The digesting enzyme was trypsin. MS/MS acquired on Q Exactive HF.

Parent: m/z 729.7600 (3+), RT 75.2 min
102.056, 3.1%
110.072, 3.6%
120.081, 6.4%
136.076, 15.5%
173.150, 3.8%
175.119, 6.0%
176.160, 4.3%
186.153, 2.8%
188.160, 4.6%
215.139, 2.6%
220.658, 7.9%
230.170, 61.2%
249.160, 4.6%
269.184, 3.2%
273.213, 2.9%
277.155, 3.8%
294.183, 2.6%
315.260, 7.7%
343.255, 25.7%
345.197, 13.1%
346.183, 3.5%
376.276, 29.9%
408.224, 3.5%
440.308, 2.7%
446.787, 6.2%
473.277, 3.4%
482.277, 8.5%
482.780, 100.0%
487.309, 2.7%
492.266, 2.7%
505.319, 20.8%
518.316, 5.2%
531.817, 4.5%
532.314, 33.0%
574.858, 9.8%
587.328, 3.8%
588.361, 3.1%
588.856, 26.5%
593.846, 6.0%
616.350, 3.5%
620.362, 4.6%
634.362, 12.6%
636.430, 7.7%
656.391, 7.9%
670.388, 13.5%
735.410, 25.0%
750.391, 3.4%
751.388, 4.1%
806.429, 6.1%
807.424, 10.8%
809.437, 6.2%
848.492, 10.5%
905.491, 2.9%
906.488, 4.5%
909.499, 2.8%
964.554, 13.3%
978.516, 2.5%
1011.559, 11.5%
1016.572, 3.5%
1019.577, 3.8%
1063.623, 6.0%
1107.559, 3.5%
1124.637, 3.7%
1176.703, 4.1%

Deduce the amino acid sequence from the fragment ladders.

The uncharged mass of the precursor at m/z 729.7600 (3+) is 2186.258 Da.

The y ions, taken from the C-terminus, build up from water plus a proton (19.018):
y1 376.276: +357.258 = K(+229.16)
y2 505.319: +129.043 = E
y3 634.362: +129.043 = E
y4 735.410: +101.048 = T
y5 848.492: +113.082 = L/I
y6 1011.559: +163.067 = Y
y7 1124.637: +113.078 = L/I
Remaining mass between the last y ion and MH+: 1062.63 = a gap of unknown composition

b ions: N-terminus first, starting mass one proton (1.007):
b1 345.197: +344.190 = D with the terminal +229.16
b2 492.266: +147.069 = F
b4 964.554: +472.288 = a gap (could be D + K(+229.16), in either order)
b5 1063.623: +99.069 = V
b6 1176.703: +113.080 = L/I

Partial sequence: [TMT6plex]-DF<gap 472.288>VLYLTEEK[TMT6plex]. I and L are not distinguished.

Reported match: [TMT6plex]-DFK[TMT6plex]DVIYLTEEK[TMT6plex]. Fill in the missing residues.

472.288: K[TMT6plex]D, 472.285 by calculation
Total: 2186.244 Da calculated, 2186.258 Da from the precursor.

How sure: 99%
Peaks accounted for: [(102.056, "imm. E"), (120.081, "imm. F"), (136.076, "imm. Y"), (215.139, "internal LT"), (230.170, "whole tag"), (249.160, "internal IY-CO"), (277.155, "internal IY"), (345.197, "b1"), (376.276, "y1"), (482.780, "b4++"), (487.309, "y2-H2O"), (492.266, "b2"), (505.319, "y2"), (532.314, "b5++"), (588.856, "b6++"), (616.350, "y3-H2O"), (620.362, "internal FK[TMT6plex]D"), (634.362, "y3"), (670.388, "b7++"), (735.410, "y4"), (848.492, "y5"), (906.488, "b11++"), (964.554, "b4"), (1011.559, "y6"), (1063.623, "b5"), (1124.637, "y7"), (1176.703, "b6")]
Another precursor seems to contribute: [TMT6plex]-IPPVNTNLENLYLQGNR, 3+, precursor 728.74. Ions: y1 175.119, y3 346.183, b2 440.308, y5 587.328, b4 636.430, y6 750.391